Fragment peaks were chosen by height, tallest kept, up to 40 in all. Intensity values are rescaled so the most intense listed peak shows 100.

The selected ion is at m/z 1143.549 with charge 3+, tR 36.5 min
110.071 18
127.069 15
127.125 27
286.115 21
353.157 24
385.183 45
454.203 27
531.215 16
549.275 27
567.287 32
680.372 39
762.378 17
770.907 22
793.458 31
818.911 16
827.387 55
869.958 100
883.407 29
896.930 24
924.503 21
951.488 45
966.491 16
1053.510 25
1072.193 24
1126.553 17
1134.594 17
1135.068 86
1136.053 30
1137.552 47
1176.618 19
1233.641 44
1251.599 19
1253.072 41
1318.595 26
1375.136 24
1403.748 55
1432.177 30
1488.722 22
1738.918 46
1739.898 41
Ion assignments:
827.387: y7
1137.552: y11
1253.072: y23^2+
680.372: b6
567.287: b5
793.458: b7
454.203: b4
549.275: b5-H2O
1318.595: y24^2+
353.157: b3
1375.136: y25^2+
924.503: b8
1251.599: y12
110.071: Imm-H
Peptide call: SQHTLIIMPTWNDEKNGPDNPGGVPFYGMGR
Certainty: 0.90
PTMs: none
Calculated monoisotopic mass: 3427.6078 Da
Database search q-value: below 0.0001
Protein match: Peptidase M43 pregnancy-associated plasma-A domain-containing protein (Amuc_1119, B2UR60)
Order not shown by the fragments: S1-H3, P9-D19, P21-V24, P25-R31
Likely also present: NGNVYPTHGLGPIAQYMNLAR [z=2] - b3 286.115, b4 385.183, b8 883.407, b10 1053.510, y10 1176.618, y11 1233.641, y13 1403.748, y16 1738.918

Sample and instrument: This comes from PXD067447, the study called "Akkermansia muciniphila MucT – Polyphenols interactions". Sample species: Akkermansia muciniphila ATCC BAA-835. Sample conditions: strain: MucT (ATCC BAA-835); material: cells; medium: basal medium; treatment: vehicle control; time: 21 h. Digestion of the proteins employed trypsin. Which instrument and fragmentation? Orbitrap Exploris 480 and HCD.